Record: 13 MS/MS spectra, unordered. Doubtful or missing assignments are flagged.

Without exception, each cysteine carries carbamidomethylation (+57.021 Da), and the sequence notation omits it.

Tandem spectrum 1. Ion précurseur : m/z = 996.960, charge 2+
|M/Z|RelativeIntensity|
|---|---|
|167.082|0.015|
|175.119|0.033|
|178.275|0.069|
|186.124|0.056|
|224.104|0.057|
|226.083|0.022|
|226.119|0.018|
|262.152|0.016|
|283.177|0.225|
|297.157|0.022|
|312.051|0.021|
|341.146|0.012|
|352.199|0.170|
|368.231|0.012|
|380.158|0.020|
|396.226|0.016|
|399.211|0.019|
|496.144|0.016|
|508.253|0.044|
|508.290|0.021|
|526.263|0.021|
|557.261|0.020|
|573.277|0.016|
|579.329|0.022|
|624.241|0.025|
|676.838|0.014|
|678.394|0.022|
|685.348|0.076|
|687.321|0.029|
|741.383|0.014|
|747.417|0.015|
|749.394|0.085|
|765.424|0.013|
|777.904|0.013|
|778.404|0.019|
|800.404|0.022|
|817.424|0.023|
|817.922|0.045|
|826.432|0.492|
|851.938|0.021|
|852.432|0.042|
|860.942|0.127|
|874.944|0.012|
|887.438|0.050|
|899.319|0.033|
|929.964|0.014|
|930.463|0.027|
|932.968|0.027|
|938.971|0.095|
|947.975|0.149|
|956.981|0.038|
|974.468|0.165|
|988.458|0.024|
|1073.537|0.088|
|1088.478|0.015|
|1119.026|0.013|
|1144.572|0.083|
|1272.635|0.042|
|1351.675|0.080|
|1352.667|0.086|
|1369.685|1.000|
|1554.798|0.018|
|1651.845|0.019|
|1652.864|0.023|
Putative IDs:
  SSS[Phospho]PGKPQAVSSLNSSHSR (strong)
Mods: phosphorylation on S3 | Formula: C77H130N27O33P | Calculated mass: 1991.9062 Da | Bond coverage: 15 of 18 | Observed mass: 1991.905 Da
Ion assignments: y1 (175.119), int(GK) (186.124), int(PQ) (226.119), y2 (262.152), int(PGK) (283.177), int(PQA) (297.157), b4-H3PO4 (341.146), int(PQAV) (396.226), y3 (399.211), b5 (496.144), int(PGKPQ) (508.290), b6-H3PO4 (526.263), y5 (573.277), int(PGKPQA) (579.329), b6 (624.241), y13-NH3²⁺ (676.838), y13²⁺ (685.348), y6 (687.321), y14²⁺ (749.394), y15²⁺ (777.904), y15²⁺ isotope (778.404), y7 (800.404), y16-NH3²⁺ (817.922), y16²⁺ (826.432), y8 (887.438), prec-H3PO4²⁺ (947.975), y9 (974.468), prec-NH3²⁺ (988.458), y10 (1073.537), b11-H2O (1088.478), y11 (1144.572), y12 (1272.635), y13-H2O (1351.675), y13-NH3 (1352.667), y13 (1369.685), y15 (1554.798), y16 (1651.845), y16 isotope (1652.864)

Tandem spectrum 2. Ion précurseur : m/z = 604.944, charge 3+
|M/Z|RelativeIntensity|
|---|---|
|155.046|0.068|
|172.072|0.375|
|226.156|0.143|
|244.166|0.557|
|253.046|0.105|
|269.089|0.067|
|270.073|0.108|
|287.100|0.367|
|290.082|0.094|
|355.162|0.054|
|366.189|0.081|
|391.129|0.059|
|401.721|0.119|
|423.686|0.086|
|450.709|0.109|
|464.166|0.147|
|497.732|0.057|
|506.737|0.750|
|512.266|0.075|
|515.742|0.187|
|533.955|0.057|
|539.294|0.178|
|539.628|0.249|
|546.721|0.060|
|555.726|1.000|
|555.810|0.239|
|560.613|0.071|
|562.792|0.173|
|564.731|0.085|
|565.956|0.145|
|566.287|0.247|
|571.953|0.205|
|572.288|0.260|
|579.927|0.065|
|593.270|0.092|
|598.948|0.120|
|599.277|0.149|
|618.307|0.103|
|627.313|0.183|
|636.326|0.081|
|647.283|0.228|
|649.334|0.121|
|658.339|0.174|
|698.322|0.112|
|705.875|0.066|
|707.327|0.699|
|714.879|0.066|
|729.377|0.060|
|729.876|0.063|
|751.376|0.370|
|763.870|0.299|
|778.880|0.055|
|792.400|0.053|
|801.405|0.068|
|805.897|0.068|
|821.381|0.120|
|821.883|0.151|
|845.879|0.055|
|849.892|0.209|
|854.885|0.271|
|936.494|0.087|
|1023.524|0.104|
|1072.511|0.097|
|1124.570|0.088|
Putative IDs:
  NGDICETSGKPKTT[Phospho]PK (strong)
  NGDICETSGKPKT[Phospho]TPK (very weak)
Mods: phosphorylation on T14 | Formula: C71H122N21O30PS | Calculated mass: 1811.8125 Da | Bond coverage: 10 of 15 | Observed mass: 1811.810 Da
Ion assignments, taking the likeliest candidate: b2-NH3 (155.046), b2 (172.072), y2-H2O (226.156), y2 (244.166), b3-H2O (269.089), b3-NH3 (270.073), b3 (287.100), int(CE) (290.082), int(CET) (391.129), y9²⁺ (512.266), y10²⁺ (562.792), prec-H3PO4³⁺ (572.288), prec-H2O³⁺ (598.948), prec-NH3³⁺ (599.277), y11-H2O²⁺ (618.307), y11²⁺ (627.313), y12-H3PO4²⁺ (658.339), y12-H2O²⁺ (698.322), y12²⁺ (707.327), y13-H3PO4²⁺ (714.879), y6 (751.376), y13²⁺ (763.870), y14²⁺ (821.381), y14²⁺ isotope (821.883), y15²⁺ (849.892), y8 (936.494), y9 (1023.524), y10 (1124.570)

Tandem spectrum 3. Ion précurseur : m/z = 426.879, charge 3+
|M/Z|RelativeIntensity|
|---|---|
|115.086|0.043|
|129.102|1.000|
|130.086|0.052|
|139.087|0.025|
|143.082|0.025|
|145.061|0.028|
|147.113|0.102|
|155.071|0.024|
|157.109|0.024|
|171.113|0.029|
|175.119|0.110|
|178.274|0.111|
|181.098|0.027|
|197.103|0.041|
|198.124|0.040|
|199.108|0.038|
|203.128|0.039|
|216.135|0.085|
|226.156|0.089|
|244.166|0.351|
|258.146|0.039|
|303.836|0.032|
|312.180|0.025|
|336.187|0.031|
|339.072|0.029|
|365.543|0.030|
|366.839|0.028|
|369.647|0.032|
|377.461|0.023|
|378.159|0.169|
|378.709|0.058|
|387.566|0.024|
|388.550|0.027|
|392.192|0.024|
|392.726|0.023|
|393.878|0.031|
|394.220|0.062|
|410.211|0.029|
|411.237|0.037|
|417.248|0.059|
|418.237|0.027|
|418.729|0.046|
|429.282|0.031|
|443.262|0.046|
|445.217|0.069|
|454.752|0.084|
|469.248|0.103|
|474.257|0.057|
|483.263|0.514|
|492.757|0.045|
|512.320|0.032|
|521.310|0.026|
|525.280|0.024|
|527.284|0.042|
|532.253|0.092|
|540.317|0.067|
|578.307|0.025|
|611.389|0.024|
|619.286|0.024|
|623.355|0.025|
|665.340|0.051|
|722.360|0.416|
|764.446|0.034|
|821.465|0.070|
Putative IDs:
  SKGSGSRPPT[Phospho]PK (strong)
  SKGSGS[Phospho]RPPTPK (very weak)
Mods: phosphorylation on T10 | Formula: C50H88N17O20P | Calculated mass: 1277.6129 Da | Bond coverage: 4 of 11 | Observed mass: 1277.615 Da
Ion assignments, taking the likeliest candidate: y1-H2O (129.102), y1-NH3 (130.086), y1 (147.113), b2-H2O (198.124), b2-NH3 (199.108), b2 (216.135), y2-H2O (226.156), y2 (244.166), prec-H3PO4³⁺ (394.220), y8-H3PO4²⁺ (411.237), y9-H3PO4²⁺ (454.752), b10-H3PO4²⁺ (469.248), y10-H3PO4²⁺ (483.263), y5-H3PO4 (521.310), y10²⁺ (532.253), y5 (619.286), y7-H3PO4 (764.446), y8-H3PO4 (821.465)

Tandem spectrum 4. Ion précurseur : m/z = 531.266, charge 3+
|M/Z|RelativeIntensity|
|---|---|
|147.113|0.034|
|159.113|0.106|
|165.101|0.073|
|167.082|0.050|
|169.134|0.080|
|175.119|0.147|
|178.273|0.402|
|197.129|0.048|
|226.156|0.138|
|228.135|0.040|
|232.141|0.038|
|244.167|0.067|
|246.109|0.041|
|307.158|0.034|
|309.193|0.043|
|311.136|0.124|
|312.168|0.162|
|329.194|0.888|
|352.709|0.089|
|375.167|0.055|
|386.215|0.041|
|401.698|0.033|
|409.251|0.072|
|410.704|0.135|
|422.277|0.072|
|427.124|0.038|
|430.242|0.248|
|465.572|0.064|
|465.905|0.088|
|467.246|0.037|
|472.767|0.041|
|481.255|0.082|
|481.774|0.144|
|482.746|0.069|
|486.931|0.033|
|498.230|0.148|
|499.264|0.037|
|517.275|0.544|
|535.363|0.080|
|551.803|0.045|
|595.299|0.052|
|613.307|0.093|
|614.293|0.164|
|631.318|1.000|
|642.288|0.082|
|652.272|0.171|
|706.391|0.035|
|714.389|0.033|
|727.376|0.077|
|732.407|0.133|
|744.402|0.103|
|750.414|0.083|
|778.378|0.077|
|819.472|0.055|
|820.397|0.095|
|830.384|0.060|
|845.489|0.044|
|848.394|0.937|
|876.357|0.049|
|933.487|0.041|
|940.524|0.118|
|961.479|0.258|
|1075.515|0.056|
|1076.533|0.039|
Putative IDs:
  SGTT[Phospho]PKPVINSTPGR (strong)
  SGT[Phospho]TPKPVINSTPGR (very weak)
  S[Phospho]GTTPKPVINSTPGR (very weak)
Mods: phosphorylation on T4 | Formula: C64H111N20O25P | Calculated mass: 1590.7767 Da | Bond coverage: 11 of 14 | Observed mass: 1590.776 Da
Ion assignments, taking the likeliest candidate: y3²⁺ (165.101), int(PV-CO) (169.134), y1 (175.119), int(PV) (197.129), int(PK) (226.156), int(IN) (228.135), y2 (232.141), b3 (246.109), y6-H2O²⁺ (307.158), y3-NH3 (312.168), y3 (329.194), b7²⁺ (375.167), int(PKPV) (422.277), b4 (427.124), y4 (430.242), y5-H2O (499.264), y5 (517.275), int(PKPVI) (535.363), y6-H2O (613.307), y6-NH3 (614.293), y6 (631.318), b6 (652.272), y7-NH3 (727.376), y7 (744.402), b8-H3PO4 (750.414), a8 (820.397), b8-H2O (830.384), b8 (848.394), a9 (933.487), y9 (940.524), b9 (961.479), b10 (1075.515), b10 isotope (1076.533)

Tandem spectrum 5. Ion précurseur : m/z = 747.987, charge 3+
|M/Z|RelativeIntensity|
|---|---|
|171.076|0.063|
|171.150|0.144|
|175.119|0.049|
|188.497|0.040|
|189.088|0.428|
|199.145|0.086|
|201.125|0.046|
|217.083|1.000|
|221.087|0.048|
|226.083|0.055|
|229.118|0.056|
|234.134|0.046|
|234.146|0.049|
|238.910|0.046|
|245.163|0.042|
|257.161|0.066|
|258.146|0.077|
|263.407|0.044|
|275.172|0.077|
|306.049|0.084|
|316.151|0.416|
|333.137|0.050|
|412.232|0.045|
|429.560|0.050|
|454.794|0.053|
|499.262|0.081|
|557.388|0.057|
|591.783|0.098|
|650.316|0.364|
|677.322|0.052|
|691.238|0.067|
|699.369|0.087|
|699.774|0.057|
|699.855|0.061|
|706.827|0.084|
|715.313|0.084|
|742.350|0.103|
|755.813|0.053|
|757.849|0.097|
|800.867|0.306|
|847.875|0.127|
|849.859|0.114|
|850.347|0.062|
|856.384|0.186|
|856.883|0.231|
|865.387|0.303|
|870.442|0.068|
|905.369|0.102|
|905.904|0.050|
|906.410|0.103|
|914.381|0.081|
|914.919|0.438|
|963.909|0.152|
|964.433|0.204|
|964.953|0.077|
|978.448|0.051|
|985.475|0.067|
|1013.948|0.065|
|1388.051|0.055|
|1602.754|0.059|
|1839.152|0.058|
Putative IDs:
  SEVVESTTES[Phospho]QDKENSHQK (strong)
  SEVVESTT[Phospho]ESQDKENSHQK (very weak)
Mods: phosphorylation on S10 | Formula: C86H141N26O42P | Calculated mass: 2240.9434 Da | Bond coverage: 11 of 18 | Observed mass: 2240.939 Da
Ion assignments, taking the likeliest candidate: int(VV-CO) (171.150), a2 (189.088), int(VV) (199.145), int(EV-CO) (201.125), b2 (217.083), int(EV) (229.118), y2-H2O (257.161), y2-NH3 (258.146), y2 (275.172), b3 (316.151), y3 (412.232), y4 (499.262), y10-H3PO4²⁺ (591.783), y12-H3PO4²⁺ (706.827), y6 (742.350), y12²⁺ (755.813), y14-H3PO4²⁺ (800.867), y14²⁺ (849.859), y14²⁺ isotope (850.347), y15-H3PO4²⁺ (865.387), y7 (870.442), y15-H2O²⁺ (905.369), y15²⁺ (914.381), y16-H3PO4²⁺ (914.919), y16²⁺ (963.909), y8 (985.475)

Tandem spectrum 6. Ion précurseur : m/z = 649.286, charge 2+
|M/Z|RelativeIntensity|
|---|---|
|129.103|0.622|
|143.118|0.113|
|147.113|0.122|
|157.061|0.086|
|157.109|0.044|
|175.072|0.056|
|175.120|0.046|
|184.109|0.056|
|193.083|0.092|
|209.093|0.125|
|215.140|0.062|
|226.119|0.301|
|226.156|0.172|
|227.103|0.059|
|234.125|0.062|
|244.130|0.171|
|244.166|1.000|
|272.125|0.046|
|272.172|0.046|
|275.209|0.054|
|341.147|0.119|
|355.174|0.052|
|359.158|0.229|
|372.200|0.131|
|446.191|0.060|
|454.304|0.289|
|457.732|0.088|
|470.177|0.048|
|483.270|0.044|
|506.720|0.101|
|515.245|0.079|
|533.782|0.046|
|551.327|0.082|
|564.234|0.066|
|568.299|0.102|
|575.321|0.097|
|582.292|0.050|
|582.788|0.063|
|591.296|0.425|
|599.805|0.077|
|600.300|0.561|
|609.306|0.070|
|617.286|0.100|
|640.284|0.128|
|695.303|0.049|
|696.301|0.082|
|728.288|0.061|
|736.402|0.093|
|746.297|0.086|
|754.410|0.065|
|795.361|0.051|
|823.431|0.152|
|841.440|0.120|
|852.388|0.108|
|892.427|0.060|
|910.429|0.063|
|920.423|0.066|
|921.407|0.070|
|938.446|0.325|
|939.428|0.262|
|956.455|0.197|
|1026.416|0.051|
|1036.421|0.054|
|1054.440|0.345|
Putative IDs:
  DKDSGSSS[Phospho]PLPK (moderate)
  DKDSGSS[Phospho]SPLPK (very weak)
  DKDSGS[Phospho]SSPLPK (very weak)
Observed mass: 1296.557 Da
Ion assignments, taking the likeliest candidate: y1-H2O (129.103), y1 (147.113), int(SS-H2O) (157.061), int(SS) (175.072), b2-H2O (226.119), y2-H2O (226.156), b2-NH3 (227.103), b2 (244.130), y2 (244.166), b3-H2O (341.147), b3 (359.158), b4 (446.191), y4 (454.304), prec-H3PO4²⁺ (600.300), prec-H2O²⁺ (640.284), b8-H3PO4 (746.297), y8-H3PO4 (754.410), y7 (795.361), y9-H3PO4 (841.440), y8 (852.388), y9-H2O (921.407), y9 (939.428)

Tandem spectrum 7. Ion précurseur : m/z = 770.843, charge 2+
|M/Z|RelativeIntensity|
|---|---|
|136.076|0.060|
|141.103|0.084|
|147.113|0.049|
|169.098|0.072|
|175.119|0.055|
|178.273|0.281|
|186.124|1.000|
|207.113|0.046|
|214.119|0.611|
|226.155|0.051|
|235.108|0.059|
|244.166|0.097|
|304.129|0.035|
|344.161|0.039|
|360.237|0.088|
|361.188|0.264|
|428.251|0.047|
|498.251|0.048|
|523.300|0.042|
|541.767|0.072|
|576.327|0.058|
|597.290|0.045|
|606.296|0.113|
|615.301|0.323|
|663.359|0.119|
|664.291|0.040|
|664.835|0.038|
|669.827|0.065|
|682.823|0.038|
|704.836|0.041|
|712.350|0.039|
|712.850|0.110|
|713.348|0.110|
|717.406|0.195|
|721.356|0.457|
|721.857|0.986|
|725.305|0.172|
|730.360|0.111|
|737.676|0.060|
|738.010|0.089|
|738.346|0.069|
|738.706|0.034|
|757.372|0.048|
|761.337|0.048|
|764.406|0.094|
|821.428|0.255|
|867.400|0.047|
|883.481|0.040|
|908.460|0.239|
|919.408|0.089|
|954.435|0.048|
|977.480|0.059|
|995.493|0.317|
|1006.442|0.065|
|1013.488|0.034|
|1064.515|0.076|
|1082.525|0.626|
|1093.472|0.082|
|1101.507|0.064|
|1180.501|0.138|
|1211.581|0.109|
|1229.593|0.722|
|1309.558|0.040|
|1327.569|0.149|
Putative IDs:
  NVFSSSGTSFS[Phospho]GRK (strong)
  NVFSSSGTS[Phospho]FSGRK (very weak)
Mods: phosphorylation on S11 | Formula: C62H98N19O25P | Calculated mass: 1539.6719 Da | Bond coverage: 8 of 13 | Observed mass: 1539.671 Da
Ion assignments, taking the likeliest candidate: y1 (147.113), a2 (186.124), int(FS-CO) (207.113), b2 (214.119), int(FS) (235.108), b3-NH3 (344.161), y3 (360.237), b3 (361.188), y10-H3PO4²⁺ (498.251), y11-H3PO4²⁺ (541.767), y5-H3PO4 (576.327), y12-H3PO4²⁺ (615.301), y6-H3PO4 (663.359), y12²⁺ (664.291), y13-H3PO4²⁺ (664.835), prec-H3PO4²⁺ (721.857), y6 (761.337), y7-H3PO4 (764.406), y8-H3PO4 (821.428), y9-H3PO4 (908.460), y8 (919.408), y10-H3PO4 (995.493), y9 (1006.442), y11-H3PO4 (1082.525), y10 (1093.472), y11 (1180.501), y12-H3PO4 (1229.593), y12-H2O (1309.558), y12 (1327.569)

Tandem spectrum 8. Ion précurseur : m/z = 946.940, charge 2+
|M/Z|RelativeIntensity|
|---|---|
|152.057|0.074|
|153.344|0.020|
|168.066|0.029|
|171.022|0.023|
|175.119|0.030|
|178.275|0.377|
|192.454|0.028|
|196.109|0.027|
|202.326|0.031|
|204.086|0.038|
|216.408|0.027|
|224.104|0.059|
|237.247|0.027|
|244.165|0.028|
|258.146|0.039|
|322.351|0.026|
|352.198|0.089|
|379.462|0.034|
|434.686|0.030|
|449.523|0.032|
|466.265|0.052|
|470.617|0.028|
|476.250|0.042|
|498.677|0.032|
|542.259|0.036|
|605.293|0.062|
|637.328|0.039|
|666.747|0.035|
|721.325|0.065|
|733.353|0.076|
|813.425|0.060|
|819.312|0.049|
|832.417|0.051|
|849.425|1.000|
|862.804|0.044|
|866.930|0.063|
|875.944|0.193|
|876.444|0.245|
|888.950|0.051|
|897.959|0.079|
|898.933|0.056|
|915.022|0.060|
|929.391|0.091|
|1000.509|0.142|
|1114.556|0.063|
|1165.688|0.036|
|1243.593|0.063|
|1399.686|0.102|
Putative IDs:
  TS[Phospho]PKGVENPAVQESNQK (weak)
  T[Phospho]SPKGVENPAVQESNQK (weak)
Observed mass: 1891.865 Da
Ion assignments, taking the likeliest candidate: y2-NH3 (258.146), y4 (476.250), y5 (605.293), y6 (733.353), y7 (832.417), prec-H3PO4²⁺ (897.959), y9 (1000.509), y10 (1114.556), y11 (1243.593), y13 (1399.686)

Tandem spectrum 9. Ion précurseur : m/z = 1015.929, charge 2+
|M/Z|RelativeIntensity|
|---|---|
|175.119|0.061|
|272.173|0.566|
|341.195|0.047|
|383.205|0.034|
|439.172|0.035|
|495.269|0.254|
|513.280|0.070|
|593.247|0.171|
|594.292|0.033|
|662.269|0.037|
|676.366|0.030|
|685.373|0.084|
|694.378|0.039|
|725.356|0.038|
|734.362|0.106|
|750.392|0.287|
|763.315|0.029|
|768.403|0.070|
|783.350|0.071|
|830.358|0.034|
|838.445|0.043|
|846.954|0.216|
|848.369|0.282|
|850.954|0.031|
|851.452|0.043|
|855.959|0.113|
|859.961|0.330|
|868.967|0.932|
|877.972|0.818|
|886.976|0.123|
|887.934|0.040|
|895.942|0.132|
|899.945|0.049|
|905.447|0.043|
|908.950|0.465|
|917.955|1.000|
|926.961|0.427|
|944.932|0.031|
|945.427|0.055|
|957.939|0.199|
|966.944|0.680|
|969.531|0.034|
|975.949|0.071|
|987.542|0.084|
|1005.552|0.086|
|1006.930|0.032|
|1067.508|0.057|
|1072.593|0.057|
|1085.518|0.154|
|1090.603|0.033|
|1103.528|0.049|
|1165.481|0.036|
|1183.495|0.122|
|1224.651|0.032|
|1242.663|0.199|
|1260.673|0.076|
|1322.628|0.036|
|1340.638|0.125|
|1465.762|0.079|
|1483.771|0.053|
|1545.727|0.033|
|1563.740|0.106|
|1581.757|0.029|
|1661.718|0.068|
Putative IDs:
  AGLGS[Phospho]PERPPKTS[Phospho]PGS[Phospho]PR (very strong)
Mods: phosphorylation on S5, phosphorylation on S13 and phosphorylation on S16 | Formula: C76H130N25O34P3 | Calculated mass: 2029.8425 Da | Bond coverage: 7 of 17 | Observed mass: 2029.843 Da
Ion assignments: y1 (175.119), y2 (272.173), y3-H3PO4 (341.195), int(PER) (383.205), y3 (439.172), y5-H3PO4 (495.269), y5 (593.247), b7-H3PO4 (594.292), y6-H3PO4 (662.269), y13-H3PO4²⁺ (734.362), b8-H3PO4 (750.392), y7-H3PO4 (763.315), y13²⁺ (783.350), b8-H2O (830.358), b8 (848.369), b9 (945.427), prec-H3PO4²⁺ (966.944), prec-H2O²⁺ (1006.930), b11-H3PO4 (1072.593), y10-H3PO4 (1085.518), y10-H2O (1165.481), y10 (1183.495), b13-H3PO4 (1340.638), b16-H3PO4 (1661.718)

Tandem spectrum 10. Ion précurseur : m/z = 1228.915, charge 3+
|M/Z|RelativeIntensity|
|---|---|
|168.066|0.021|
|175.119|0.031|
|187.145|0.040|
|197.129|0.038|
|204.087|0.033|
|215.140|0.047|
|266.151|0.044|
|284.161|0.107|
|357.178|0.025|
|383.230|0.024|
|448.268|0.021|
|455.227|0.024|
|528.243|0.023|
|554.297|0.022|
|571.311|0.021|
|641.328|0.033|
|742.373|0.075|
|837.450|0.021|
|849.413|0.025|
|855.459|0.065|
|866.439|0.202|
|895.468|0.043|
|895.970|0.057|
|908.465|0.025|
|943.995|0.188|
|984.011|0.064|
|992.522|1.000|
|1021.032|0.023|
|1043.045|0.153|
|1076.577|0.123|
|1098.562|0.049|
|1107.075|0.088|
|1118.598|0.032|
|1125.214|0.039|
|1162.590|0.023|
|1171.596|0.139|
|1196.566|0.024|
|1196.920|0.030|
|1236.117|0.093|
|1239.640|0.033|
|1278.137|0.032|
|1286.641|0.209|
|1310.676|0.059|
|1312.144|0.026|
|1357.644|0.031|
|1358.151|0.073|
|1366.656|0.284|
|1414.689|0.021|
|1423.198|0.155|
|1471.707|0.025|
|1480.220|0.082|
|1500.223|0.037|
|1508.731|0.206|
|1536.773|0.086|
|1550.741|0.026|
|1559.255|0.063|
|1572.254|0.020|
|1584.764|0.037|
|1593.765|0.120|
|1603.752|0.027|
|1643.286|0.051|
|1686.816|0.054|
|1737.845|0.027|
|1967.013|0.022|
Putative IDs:
  ITSVS[Phospho]TGNLCTEEQTPPPRPEAYPIPTQTYTR (strong)
  ITS[Phospho]VSTGNLCTEEQTPPPRPEAYPIPTQTYTR (very weak)
Mods: phosphorylation on S5 | Formula: C156H247N42O57PS | Calculated mass: 3683.7179 Da | Bond coverage: 20 of 31 | Observed mass: 3683.723 Da
Ion assignments, taking the likeliest candidate: y1 (175.119), a2 (187.145), b2-H2O (197.129), b2 (215.140), b3-H2O (284.161), b4-H2O (383.230), int(PPPR) (448.268), b6-H3PO4 (571.311), b8-H3PO4 (742.373), y7-NH3 (849.413), b9-H3PO4 (855.459), y7 (866.439), y15²⁺ (895.468), y15²⁺ isotope (895.970), y16²⁺ (943.995), y17-NH3²⁺ (984.011), y17²⁺ (992.522), y18²⁺ (1043.045), y9 (1076.577), y19-NH3²⁺ (1098.562), y19²⁺ (1107.075), y20-H2O²⁺ (1162.590), y20²⁺ (1171.596), y21²⁺ (1236.117), y10 (1239.640), y22-NH3²⁺ (1278.137), y22²⁺ (1286.641), y11 (1310.676), y23-H2O²⁺ (1357.644), y23-NH3²⁺ (1358.151), y23²⁺ (1366.656), y24-NH3²⁺ (1414.689), y24²⁺ (1423.198), y25-NH3²⁺ (1471.707), y25²⁺ (1480.220), y26²⁺ (1508.731), y13 (1536.773), y27-NH3²⁺ (1550.741), y27²⁺ (1559.255), y28-H3PO4²⁺ (1593.765), y29-H3PO4²⁺ (1643.286), y30-H3PO4²⁺ (1686.816), y17-NH3 (1967.013)

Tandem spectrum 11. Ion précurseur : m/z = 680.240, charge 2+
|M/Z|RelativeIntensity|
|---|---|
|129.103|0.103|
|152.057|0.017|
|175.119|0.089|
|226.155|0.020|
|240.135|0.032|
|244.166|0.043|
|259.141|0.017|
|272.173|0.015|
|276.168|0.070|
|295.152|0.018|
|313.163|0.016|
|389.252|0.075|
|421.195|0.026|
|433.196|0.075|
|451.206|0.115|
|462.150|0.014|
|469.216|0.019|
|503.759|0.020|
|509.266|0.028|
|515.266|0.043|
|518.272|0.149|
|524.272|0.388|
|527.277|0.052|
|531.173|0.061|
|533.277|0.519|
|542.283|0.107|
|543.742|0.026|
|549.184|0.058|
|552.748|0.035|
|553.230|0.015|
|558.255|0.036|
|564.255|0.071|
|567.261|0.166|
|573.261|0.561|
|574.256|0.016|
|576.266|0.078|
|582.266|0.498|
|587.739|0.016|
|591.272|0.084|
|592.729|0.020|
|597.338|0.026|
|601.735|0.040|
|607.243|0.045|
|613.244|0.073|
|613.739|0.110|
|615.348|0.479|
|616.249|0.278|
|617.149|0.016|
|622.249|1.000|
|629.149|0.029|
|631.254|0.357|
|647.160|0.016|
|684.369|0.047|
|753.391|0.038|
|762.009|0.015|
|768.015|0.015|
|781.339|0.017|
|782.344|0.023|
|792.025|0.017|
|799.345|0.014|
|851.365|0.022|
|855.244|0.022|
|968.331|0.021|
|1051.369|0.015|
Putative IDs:
  SS[Phospho]RS[Phospho]S[Phospho]PELTR (moderate)
  S[Phospho]SRS[Phospho]S[Phospho]PELTR (very weak)
Observed mass: 1358.465 Da
Ion assignments, taking the likeliest candidate: y1 (175.119), y2-NH3 (259.141), y2 (276.168), b3-H3PO4 (313.163), y3 (389.252), y8²⁺ (553.230), y9-H3PO4²⁺ (587.739), y5-H2O (597.338), y5 (615.348), prec-H3PO4²⁺ (631.254), b5-H3PO4 (647.160), y6-H3PO4 (684.369), y6 (782.344), y7-H3PO4 (851.365)

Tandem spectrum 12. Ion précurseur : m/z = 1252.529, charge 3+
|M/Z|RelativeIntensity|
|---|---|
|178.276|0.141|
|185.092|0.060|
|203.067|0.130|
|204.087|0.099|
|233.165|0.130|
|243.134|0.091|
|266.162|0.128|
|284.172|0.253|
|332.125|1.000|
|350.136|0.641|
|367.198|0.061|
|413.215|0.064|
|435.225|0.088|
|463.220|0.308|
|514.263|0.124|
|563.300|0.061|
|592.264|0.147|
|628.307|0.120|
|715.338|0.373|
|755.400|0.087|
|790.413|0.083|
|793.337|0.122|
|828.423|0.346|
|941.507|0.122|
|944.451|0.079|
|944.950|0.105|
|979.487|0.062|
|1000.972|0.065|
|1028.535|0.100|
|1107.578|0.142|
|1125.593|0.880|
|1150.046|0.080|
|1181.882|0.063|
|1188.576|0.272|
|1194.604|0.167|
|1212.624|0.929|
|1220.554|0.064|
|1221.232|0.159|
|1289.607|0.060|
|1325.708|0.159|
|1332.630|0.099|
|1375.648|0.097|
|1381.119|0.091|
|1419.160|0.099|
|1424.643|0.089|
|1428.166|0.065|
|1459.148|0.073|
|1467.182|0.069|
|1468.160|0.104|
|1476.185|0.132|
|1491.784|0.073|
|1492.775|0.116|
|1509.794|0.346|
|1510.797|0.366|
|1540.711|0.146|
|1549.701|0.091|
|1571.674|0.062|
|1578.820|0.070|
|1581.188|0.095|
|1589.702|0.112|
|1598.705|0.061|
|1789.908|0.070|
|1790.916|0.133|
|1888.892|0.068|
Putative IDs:
  DSFIENSSSNCTSGSS[Phospho]KPNS[Phospho]PSISPSILSNTEHK (very weak)
  DSFIENSSS[Phospho]NCTSGSSKPNS[Phospho]PSISPSILSNTEHK (very weak)
  DSFIENSSSNCTS[Phospho]GSSKPNS[Phospho]PSISPSILSNTEHK (very weak)
  DSFIENSSSNCTSGS[Phospho]SKPNS[Phospho]PSISPSILSNTEHK (very weak)
Observed mass: 3754.565 Da
Ion assignments, taking the likeliest candidate: int(PS) (185.092), b2 (203.067), int(IE) (243.134), y2-H2O (266.162), y2 (284.172), b3-H2O (332.125), b3 (350.136), y3 (413.215), a4 (435.225), b4 (463.220), y4 (514.263), y10²⁺ (563.300), b5 (592.264), y5 (628.307), y6 (715.338), y14²⁺ (755.400), b7 (793.337), y7 (828.423), y8 (941.507), y17²⁺ (944.451), y17²⁺ isotope (944.950), y9 (1028.535), y10-H2O (1107.578), y10 (1125.593), y11-H2O (1194.604), y11 (1212.624), y12 (1325.708), y14-H2O (1491.784), y14-NH3 (1492.775), y14 (1509.794), y14 isotope (1510.797), y15-H3PO4 (1578.820), y17-H3PO4 (1789.908), y17-H3PO4 isotope (1790.916)

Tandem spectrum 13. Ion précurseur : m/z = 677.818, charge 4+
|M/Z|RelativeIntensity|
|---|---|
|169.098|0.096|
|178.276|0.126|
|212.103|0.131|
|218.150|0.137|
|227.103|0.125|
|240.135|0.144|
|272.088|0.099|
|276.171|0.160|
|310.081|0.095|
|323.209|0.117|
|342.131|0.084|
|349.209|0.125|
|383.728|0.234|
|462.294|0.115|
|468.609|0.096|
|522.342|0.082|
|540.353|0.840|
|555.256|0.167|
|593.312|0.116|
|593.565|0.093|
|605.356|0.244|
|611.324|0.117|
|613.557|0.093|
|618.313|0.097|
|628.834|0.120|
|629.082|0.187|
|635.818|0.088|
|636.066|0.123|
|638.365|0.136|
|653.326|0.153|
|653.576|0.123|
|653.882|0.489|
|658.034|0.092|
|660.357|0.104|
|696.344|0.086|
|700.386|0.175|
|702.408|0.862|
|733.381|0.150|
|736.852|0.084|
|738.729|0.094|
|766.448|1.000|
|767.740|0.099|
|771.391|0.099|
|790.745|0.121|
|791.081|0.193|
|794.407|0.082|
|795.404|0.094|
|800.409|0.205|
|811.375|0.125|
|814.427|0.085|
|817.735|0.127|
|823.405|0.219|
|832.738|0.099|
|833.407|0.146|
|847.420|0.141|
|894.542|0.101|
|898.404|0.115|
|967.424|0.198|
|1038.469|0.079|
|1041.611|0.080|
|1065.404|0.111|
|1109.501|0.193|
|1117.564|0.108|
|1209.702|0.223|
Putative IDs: not identified
Observed mass: 2707.243 Da

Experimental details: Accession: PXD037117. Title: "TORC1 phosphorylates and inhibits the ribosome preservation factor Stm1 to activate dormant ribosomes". The study's record names Saccharomyces cerevisiae and Homo sapiens. The measurements were made on Orbitrap Fusion Lumos.